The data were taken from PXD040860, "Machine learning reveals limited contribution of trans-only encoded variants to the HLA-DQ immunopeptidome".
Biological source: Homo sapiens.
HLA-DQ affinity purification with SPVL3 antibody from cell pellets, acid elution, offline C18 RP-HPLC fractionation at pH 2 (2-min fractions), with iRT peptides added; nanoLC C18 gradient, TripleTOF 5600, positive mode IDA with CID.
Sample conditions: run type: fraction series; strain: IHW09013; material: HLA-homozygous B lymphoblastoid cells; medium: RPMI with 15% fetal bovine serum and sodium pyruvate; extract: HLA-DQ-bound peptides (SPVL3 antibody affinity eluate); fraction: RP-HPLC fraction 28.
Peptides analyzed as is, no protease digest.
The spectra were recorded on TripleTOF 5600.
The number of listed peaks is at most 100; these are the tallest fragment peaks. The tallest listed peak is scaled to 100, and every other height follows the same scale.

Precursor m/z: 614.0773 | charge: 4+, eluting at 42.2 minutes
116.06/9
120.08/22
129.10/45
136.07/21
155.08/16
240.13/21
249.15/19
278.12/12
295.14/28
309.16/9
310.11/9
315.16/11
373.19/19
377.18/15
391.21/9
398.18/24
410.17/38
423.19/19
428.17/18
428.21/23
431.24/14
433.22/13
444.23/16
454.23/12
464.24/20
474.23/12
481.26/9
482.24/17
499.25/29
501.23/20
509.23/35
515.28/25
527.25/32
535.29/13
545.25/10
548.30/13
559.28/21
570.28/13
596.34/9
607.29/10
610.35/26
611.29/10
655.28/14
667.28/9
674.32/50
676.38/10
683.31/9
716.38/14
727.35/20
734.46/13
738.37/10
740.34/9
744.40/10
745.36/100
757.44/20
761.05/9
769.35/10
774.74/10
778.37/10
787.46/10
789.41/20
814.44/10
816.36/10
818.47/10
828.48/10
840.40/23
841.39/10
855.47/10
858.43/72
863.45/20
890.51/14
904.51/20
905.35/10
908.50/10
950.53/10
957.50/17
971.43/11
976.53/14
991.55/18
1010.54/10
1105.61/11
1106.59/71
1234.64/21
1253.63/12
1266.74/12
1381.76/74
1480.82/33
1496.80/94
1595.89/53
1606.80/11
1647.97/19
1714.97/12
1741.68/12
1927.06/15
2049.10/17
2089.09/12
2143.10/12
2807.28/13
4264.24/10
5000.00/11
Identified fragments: 136.07: immonium Y; 278.12: internal NY; 310.11: b3-NH3; 377.18: internal VNY; 410.17: b4-H2O; 428.17: b4; 444.23: internal KWE; 499.25: a5; 509.23: b5-H2O; 527.25: b5; 559.28: y4; 610.35: y10++; 674.32: b6; 727.35: b7-H2O; 744.40: y6; 745.36: b7; 789.41: y13-H2O++; 840.40: b8-H2O; 841.39: b8-NH3; 855.47: b15++; 858.43: b8; 890.51: y15++; 957.50: b9; 1106.59: y9; 1234.64: b11; 1496.80: y12; 1595.89: y13; 1927.06: y16
Call: DPNTVFALVNYISFKGKWEKP, fairly high, 95%
PTMs: none
Calculated monoisotopic mass: 2452.2791 Da
Explained intensity: 45%
Source protein: Alpha-1-antiproteinase (SERPINA1, P34955)
Protein positions: 199-219
Species: Bos taurus
Precursor neutral mass: 2452.280 Da